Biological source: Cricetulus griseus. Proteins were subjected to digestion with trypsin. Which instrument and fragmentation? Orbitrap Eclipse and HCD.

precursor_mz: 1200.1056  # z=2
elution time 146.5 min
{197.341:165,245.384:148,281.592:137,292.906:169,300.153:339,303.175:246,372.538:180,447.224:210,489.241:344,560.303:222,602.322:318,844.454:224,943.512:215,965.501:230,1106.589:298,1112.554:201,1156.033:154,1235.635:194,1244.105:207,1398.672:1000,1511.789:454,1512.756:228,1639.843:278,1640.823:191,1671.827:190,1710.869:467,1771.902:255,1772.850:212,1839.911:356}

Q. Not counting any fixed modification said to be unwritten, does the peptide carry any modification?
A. No, none.

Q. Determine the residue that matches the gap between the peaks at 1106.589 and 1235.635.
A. The peaks are 129.046 apart, matching glutamate (E) with residue mass 129.043.

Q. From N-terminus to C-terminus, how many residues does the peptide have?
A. Peptide length = 20 residues.

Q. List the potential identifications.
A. DIAFLEAQIYEYVEILGEQR [very high]

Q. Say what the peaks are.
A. y11 = 1398.672; y14 = 1710.869; y12 = 1511.789; y15 = 1839.911; y4 = 489.241; b3 = 300.153; y5 = 602.322; y9 = 1106.589; y13 = 1639.843; y2 = 303.175; y7 = 844.454; b5 = 560.303; y8 = 943.512; b4 = 447.224; y10 = 1235.635

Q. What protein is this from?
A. Splicing factor 3A subunit 3 (Sf3a3, G3HE04), residues 319 to 338.

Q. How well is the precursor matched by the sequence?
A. The calculated m/z comes out at 1200.1101, for an error of -3.7 ppm.

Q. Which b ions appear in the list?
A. b3, b4 and b5.

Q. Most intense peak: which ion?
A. It is y11 at m/z 1398.672: the last 11 residues (YEYVEILGEQR), charge 1+.